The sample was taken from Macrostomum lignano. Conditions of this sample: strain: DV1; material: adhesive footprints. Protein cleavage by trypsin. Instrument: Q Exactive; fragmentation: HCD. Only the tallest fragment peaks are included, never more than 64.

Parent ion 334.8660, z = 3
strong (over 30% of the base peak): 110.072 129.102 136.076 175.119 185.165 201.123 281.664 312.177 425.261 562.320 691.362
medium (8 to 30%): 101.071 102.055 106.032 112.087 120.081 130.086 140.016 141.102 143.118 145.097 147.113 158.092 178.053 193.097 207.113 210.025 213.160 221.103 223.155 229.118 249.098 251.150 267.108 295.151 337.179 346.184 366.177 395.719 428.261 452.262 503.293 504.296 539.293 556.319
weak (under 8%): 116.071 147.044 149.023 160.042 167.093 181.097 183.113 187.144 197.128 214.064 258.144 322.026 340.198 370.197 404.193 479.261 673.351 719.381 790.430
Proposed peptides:
1. VLVEHIHR (prob. 0.99)
Elemental formula: C45H75N15O11; Calculated mass: 1001.5770 Da; Error: -0.9 ppm; Measured neutral mass: 1001.576 Da; Order not shown by the fragments: none
What each peak is: 175.119 y1, 312.177 y2, 425.261 y3, 562.320 y4, 281.664 y4^2, 691.362 y5, 346.184 y5^2, 790.430 y6, 395.719 y6^2, 452.262 y7^2, 213.160 b2, 158.092 y1-NH3, 295.151 y2-NH3, 673.351 y5-H2O, 337.179 y5-H2O^2, 185.165 a2, 201.123 int. VE-CO, 223.155 int. HI-CO, 229.118 int. VE, 249.098 int. EH-H2O, 251.150 int. HI, 267.108 int. EH, 366.177 int. VEH, 479.261 int. LVEH, 102.055 imm(E), 110.072 imm(H), 112.087 imm(R-NH3)